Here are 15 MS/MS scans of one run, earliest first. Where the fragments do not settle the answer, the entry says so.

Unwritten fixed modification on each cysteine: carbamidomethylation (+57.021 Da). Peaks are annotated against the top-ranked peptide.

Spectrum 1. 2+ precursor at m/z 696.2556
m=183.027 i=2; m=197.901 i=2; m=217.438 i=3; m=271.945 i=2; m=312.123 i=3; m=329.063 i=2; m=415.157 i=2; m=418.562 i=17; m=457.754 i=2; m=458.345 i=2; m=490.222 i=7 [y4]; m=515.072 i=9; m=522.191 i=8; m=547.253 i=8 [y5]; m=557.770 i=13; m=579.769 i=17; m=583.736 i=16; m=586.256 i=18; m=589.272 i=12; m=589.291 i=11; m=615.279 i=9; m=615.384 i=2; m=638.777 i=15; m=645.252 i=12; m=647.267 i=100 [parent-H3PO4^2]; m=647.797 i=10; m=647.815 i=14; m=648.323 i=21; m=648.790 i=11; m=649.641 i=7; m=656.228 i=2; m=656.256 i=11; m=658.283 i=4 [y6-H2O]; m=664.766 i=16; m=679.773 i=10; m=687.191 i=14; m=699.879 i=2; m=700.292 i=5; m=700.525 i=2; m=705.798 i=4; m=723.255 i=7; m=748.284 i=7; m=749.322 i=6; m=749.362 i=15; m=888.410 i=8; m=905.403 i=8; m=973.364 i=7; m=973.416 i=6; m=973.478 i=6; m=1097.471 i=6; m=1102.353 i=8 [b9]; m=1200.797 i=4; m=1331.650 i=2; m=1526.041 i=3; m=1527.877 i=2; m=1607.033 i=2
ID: T(+79.97)RS(+79.97)NPEGAEDR [90%]
Molecular formula: C47H80N18O27P2
Precursor mass error: +3.7 ppm
Matched intensity: 24%

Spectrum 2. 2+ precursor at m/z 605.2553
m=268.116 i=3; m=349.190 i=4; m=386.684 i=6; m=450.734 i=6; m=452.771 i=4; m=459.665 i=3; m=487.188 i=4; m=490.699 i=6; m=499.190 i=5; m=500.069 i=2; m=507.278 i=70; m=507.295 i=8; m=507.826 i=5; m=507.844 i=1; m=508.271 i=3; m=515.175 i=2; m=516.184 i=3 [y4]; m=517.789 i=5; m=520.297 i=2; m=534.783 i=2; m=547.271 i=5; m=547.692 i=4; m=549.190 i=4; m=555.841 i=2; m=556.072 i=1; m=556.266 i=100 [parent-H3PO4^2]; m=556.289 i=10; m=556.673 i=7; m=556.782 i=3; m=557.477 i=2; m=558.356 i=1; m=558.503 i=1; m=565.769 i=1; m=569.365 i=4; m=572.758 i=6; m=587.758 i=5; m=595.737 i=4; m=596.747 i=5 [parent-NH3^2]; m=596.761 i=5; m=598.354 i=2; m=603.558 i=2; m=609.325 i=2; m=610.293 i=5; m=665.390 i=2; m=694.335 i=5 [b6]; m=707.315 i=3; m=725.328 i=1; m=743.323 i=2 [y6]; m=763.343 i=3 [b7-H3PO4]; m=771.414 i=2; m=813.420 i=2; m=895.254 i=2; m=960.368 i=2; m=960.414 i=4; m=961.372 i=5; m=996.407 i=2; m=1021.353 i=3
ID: VT(+79.97)VSRAS(+79.97)SSR [40%]; alternatively VTVS(+79.97)RAS(+79.97)SSR [25%]; alternatively VT(+79.97)VSRASS(+79.97)SR [5%]; alternatively VT(+79.97)VSRASSS(+79.97)R [5%]

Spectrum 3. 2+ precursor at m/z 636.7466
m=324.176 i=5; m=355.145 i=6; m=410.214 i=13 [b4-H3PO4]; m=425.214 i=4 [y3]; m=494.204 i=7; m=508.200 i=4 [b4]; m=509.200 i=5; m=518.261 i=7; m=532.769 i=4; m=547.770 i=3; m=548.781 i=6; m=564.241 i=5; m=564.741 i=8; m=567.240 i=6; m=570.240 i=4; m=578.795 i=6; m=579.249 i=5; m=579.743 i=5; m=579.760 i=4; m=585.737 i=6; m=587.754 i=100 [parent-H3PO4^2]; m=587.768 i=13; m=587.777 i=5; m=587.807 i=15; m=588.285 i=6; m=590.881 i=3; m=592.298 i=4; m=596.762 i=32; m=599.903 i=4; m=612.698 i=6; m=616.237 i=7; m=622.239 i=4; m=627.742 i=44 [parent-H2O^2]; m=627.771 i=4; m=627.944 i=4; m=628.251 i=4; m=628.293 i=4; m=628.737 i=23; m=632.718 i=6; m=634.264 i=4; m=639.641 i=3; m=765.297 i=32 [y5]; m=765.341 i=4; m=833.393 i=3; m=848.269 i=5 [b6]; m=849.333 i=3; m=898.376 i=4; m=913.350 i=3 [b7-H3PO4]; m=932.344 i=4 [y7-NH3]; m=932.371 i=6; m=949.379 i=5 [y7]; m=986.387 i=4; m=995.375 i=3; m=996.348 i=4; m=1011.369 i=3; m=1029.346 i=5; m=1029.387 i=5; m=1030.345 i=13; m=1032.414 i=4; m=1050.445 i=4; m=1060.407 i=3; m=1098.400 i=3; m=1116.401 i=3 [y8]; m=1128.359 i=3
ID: RS(+79.97)PSPY(+79.97)YSR [55%]; alternatively RSPS(+79.97)PY(+79.97)YSR [40%]

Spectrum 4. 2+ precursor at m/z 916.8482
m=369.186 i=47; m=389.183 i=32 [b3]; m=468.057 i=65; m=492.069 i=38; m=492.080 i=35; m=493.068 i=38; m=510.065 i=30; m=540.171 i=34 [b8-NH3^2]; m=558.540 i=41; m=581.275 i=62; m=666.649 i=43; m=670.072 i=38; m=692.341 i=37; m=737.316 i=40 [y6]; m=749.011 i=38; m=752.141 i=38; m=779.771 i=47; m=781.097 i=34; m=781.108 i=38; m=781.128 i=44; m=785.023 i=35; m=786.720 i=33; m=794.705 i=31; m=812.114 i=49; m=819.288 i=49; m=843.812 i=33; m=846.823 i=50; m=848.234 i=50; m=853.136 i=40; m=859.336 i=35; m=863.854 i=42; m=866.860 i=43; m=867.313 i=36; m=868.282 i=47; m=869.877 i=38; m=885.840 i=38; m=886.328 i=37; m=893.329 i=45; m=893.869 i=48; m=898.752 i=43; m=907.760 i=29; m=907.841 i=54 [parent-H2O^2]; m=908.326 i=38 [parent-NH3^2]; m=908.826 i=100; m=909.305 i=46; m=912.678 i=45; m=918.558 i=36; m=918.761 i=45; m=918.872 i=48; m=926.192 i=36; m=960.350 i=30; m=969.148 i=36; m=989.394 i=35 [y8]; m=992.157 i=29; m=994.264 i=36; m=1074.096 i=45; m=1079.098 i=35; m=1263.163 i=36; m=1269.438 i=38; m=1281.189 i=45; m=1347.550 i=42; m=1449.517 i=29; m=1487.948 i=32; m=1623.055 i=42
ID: KMEPY(+79.97)DDHSNMEEK [60%]

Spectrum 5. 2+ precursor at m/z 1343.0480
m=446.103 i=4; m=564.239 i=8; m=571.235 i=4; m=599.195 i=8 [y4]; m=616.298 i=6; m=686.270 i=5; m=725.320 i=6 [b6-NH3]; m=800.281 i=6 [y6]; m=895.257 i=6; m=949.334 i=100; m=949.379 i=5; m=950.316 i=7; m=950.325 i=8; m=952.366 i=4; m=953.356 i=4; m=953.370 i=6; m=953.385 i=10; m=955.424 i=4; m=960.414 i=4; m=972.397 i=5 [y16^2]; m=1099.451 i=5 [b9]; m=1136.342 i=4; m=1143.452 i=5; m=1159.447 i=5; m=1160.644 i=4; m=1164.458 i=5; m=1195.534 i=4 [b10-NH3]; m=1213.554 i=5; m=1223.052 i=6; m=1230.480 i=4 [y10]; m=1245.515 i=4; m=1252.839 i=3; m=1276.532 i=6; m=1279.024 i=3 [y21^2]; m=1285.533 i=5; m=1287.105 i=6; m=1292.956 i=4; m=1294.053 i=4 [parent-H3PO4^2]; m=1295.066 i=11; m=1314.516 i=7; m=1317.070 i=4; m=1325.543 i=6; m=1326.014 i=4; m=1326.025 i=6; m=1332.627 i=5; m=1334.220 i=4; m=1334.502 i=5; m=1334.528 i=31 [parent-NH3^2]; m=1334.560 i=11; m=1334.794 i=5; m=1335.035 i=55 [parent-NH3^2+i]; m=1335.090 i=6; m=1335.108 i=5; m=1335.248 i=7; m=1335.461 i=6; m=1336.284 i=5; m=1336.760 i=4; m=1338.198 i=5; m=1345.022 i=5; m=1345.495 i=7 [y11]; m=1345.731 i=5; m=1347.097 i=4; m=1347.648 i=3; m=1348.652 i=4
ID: QLQEDQENNLQDNQTSNSS(+79.97)PCR [80%]; alternatively QLQEDQENNLQDNQTSNS(+79.97)SPCR [10%]

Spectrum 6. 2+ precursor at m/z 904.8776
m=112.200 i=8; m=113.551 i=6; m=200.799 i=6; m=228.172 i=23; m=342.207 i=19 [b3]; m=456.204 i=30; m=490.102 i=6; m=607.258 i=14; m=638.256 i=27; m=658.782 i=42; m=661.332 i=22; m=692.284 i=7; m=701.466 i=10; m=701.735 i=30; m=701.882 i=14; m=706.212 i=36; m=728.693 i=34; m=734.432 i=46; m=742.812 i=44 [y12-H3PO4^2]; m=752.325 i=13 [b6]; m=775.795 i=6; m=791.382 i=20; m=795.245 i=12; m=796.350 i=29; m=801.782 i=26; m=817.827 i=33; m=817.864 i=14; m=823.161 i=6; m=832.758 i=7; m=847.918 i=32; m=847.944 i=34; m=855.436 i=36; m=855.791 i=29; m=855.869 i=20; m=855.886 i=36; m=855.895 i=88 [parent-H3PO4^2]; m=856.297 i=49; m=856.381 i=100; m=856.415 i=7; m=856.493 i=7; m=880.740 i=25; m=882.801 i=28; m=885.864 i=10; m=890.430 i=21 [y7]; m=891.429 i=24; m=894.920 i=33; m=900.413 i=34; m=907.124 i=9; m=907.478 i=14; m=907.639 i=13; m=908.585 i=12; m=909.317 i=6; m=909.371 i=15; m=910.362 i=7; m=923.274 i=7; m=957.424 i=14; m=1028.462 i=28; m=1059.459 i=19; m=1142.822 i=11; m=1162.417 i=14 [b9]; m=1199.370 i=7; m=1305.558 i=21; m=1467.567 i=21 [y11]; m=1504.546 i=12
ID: ILDYSCS(+79.97)QDRDTQK [55%]; alternatively ILDY(+79.97)SCSQDRDTQK [20%]; alternatively ILDYS(+79.97)CSQDRDTQK [10%]

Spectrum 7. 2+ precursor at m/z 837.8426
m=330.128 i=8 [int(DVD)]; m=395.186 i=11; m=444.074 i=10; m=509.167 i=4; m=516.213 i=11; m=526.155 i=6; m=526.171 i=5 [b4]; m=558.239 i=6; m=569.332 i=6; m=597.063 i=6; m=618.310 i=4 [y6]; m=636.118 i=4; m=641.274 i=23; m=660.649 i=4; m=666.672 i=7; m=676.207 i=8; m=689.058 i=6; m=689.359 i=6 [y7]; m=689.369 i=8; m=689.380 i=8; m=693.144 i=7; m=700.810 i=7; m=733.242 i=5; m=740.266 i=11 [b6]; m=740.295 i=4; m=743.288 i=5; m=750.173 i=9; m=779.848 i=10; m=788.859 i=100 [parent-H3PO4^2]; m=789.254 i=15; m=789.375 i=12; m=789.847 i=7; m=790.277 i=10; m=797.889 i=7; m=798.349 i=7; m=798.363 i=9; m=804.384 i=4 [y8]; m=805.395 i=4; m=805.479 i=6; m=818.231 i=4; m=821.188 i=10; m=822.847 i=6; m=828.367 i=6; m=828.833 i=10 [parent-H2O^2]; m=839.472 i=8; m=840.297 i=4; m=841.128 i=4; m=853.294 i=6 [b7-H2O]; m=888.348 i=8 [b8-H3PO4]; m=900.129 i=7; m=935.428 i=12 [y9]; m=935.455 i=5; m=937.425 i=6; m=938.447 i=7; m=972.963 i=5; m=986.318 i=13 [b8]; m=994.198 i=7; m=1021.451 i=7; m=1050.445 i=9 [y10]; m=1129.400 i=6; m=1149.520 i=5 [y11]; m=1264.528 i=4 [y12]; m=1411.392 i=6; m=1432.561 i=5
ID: S(+79.97)RSDVDMDAAAEATR [50%]; alternatively SRS(+79.97)DVDMDAAAEATR [45%]

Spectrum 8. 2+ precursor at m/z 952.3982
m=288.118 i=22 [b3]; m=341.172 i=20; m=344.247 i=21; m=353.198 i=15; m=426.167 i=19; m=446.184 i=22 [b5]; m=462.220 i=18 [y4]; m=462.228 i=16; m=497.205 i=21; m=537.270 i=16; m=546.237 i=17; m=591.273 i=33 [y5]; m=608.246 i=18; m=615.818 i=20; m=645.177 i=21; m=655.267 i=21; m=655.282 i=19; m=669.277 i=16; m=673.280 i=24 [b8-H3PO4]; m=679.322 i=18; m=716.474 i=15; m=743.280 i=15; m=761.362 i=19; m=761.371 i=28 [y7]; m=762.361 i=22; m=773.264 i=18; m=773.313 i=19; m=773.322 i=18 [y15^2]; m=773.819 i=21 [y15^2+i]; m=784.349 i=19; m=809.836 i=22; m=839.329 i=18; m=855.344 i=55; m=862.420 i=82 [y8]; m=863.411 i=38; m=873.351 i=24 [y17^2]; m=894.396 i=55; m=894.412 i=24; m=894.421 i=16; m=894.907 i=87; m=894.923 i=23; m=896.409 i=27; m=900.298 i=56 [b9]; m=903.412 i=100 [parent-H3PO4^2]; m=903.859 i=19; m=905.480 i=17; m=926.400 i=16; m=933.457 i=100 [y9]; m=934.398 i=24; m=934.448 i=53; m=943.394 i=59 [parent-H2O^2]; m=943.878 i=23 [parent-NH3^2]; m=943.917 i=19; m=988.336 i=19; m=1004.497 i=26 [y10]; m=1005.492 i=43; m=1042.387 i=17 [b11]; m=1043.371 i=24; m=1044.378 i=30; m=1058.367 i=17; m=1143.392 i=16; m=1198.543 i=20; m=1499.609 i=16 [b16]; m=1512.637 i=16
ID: GTEASS(+79.97)GTEAATGLEGEEK [55%]; alternatively GTEASSGT(+79.97)EAATGLEGEEK [25%]; alternatively GTEAS(+79.97)SGTEAATGLEGEEK [20%]

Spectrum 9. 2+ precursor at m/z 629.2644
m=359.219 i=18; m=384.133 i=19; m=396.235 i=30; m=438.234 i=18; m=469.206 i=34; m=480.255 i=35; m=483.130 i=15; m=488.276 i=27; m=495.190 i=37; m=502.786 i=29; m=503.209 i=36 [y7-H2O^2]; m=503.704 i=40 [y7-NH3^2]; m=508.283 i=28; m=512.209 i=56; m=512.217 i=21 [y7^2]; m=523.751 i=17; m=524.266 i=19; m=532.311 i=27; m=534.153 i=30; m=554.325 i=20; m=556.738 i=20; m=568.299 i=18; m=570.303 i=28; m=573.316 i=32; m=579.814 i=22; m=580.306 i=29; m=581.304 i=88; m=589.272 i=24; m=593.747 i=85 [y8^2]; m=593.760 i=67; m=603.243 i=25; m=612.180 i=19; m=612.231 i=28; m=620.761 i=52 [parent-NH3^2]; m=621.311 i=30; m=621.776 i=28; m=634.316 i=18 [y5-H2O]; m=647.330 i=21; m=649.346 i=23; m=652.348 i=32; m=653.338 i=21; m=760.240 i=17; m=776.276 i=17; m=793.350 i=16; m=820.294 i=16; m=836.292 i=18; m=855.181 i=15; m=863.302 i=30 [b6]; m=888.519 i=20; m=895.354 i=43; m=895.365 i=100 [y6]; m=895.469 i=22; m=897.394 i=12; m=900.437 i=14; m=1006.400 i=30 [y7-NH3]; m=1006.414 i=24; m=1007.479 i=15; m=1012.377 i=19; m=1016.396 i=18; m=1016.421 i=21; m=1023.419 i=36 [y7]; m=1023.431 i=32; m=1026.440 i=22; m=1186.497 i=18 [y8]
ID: AYQY(+79.97)QEFTK [99%]
Molecular formula: C55H77N12O20P
Precursor mass error: +2.2 ppm
Matched intensity: 25%

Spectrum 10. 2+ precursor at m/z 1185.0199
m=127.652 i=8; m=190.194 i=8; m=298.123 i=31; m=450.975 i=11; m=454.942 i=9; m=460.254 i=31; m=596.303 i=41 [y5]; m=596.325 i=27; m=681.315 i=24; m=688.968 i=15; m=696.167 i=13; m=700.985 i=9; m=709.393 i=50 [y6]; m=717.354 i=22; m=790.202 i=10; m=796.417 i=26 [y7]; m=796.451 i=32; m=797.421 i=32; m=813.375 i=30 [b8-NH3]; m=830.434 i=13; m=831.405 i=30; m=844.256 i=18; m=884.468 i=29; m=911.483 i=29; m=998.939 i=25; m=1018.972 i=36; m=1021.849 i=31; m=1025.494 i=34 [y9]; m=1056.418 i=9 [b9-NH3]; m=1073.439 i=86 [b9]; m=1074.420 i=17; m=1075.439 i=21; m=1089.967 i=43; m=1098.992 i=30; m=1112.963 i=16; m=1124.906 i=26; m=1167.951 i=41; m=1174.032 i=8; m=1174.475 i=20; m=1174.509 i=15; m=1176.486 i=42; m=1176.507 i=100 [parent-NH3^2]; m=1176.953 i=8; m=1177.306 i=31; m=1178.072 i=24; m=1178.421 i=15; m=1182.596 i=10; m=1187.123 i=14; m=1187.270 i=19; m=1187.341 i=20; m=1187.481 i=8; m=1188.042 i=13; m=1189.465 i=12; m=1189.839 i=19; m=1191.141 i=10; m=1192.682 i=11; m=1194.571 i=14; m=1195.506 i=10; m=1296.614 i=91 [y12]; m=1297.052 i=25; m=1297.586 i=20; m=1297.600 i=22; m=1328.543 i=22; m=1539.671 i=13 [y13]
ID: SSAQLQTNY(+79.97)PSSDNSLYTNAK [80%]; alternatively S(+79.97)SAQLQTNYPSSDNSLYTNAK [5%]

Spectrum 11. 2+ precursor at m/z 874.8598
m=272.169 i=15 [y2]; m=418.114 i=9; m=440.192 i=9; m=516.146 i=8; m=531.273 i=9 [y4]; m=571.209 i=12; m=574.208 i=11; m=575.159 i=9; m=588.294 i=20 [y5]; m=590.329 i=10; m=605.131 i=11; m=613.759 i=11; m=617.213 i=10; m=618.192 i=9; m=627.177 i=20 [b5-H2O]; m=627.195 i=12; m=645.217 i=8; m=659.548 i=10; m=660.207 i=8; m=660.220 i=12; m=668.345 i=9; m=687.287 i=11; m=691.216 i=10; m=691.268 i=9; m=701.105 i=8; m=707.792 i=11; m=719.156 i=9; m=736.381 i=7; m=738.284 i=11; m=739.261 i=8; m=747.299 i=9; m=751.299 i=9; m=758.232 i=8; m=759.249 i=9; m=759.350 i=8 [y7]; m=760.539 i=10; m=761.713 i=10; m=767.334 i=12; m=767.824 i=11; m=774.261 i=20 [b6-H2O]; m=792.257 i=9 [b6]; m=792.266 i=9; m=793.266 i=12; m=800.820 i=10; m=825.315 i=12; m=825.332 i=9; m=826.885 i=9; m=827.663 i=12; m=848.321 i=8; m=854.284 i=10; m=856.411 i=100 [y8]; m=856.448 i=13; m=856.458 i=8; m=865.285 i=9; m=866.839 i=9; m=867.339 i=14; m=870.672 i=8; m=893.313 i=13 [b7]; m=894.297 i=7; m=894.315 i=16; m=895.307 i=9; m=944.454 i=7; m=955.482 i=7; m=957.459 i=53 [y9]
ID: ESQY(+79.97)GFTPGNGQMPR [85%]; alternatively ES(+79.97)QYGFTPGNGQMPR [5%]
Molecular formula: C71H106N21O27PS
Precursor mass error: +1.4 ppm
Matched intensity: 34%

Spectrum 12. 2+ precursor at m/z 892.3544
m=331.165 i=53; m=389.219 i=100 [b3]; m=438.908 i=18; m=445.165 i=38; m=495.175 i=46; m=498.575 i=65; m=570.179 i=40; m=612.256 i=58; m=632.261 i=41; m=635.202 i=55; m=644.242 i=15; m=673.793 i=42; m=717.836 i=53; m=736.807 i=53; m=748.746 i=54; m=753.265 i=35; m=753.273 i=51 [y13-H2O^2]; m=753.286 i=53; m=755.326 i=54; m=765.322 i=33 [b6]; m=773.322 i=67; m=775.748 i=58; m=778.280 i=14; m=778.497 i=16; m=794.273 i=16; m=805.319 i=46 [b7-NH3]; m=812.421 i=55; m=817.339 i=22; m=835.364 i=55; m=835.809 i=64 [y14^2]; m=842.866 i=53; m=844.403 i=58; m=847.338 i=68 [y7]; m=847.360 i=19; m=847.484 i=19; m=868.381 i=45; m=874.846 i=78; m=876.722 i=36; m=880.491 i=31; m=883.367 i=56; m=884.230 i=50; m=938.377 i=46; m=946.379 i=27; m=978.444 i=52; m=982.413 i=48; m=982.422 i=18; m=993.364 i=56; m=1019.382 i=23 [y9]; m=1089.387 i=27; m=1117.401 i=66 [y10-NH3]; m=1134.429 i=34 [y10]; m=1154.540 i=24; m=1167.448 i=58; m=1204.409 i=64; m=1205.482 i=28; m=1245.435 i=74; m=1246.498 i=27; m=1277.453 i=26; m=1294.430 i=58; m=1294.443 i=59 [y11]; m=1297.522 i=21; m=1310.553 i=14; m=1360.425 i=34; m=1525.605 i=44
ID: LFQTCDGDGDGY(+79.97)ISR [75%]; alternatively LFQTCDGDGDGYIS(+79.97)R [15%]

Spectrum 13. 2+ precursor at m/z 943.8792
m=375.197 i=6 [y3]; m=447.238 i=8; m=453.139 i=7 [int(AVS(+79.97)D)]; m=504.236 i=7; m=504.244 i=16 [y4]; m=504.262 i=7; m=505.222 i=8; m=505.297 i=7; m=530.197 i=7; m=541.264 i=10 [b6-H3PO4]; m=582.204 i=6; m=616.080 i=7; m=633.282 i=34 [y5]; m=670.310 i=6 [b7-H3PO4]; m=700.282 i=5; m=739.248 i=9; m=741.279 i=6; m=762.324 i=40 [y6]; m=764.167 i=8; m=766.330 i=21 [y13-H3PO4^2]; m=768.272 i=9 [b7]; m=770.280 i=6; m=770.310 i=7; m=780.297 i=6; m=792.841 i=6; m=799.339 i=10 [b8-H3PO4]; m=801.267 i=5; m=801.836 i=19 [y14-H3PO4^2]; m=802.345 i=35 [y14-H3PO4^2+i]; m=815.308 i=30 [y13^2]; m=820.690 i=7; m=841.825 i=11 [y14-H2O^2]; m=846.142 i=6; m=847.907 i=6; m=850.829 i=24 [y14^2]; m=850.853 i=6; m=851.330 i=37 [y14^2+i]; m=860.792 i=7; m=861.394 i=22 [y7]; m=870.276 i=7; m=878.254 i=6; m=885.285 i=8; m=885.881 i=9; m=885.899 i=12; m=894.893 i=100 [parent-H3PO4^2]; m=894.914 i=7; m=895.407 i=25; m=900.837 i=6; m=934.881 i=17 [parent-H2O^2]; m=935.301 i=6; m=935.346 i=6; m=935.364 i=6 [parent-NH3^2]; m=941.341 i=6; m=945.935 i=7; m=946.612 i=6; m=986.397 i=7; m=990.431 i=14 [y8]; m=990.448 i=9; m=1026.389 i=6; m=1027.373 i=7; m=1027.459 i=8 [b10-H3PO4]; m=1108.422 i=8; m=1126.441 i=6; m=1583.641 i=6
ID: SVAVS(+79.97)DEEEVEEEAER [99%]
Molecular formula: C72H116N19O38P
Precursor mass error: -1.5 ppm
Matched intensity: 61%

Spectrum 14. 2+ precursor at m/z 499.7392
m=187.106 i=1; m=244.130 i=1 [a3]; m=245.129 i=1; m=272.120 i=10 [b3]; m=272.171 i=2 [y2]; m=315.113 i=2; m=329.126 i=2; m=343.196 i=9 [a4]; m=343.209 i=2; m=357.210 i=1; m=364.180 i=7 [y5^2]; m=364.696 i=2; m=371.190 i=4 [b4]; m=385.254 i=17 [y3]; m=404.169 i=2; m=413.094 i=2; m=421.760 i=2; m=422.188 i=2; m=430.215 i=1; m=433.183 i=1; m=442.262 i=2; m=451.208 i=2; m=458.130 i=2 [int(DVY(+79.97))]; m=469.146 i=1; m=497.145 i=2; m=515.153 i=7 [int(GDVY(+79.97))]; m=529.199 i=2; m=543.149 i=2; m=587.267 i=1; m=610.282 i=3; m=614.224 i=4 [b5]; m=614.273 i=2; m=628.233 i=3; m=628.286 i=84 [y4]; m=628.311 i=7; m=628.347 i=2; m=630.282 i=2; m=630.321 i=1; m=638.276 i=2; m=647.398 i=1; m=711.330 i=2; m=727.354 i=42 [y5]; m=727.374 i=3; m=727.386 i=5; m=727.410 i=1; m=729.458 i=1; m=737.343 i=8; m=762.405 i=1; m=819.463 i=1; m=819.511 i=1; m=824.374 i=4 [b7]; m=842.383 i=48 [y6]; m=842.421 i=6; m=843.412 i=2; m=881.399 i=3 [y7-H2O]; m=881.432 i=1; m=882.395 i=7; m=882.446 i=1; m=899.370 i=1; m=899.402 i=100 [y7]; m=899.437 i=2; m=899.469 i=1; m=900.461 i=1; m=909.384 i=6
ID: VGDVY(+79.97)IPR [99%]
Molecular formula: C42H68N11O15P
Precursor mass error: +0.4 ppm
Matched intensity: 76%

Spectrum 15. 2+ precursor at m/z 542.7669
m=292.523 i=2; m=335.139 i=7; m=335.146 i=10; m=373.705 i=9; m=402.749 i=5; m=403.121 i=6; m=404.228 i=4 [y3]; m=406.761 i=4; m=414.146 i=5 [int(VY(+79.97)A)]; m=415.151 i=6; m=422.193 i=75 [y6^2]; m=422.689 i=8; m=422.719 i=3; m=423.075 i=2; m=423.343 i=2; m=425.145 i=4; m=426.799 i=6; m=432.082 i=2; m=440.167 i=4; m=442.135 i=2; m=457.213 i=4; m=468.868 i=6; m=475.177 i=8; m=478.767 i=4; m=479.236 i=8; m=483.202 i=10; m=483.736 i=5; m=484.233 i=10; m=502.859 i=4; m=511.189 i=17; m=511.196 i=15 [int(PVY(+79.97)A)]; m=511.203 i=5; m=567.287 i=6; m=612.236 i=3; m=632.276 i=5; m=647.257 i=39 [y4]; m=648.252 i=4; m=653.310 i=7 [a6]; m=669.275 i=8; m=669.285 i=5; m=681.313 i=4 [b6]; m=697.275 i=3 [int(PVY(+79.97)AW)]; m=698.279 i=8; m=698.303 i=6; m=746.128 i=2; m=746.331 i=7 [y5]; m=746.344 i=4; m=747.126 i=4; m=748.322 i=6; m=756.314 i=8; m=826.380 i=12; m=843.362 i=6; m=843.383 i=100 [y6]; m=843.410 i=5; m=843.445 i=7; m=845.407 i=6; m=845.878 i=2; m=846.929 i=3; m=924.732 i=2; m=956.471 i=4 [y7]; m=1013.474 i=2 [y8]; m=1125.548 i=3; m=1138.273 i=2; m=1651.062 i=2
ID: AGIPVY(+79.97)AWK [99%]
Molecular formula: C50H74N11O14P
Precursor mass error: +3.5 ppm
Matched intensity: 49%

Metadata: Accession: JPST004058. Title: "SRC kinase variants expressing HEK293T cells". The biological material was derived from Homo sapiens. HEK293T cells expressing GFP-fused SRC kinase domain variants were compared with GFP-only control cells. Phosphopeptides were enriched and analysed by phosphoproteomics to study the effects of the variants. Sample details: strain: HEK293T; material: cell lysate; extract: TiO2 phosphopeptide enrichment. Enzyme used for proteolysis: trypsin.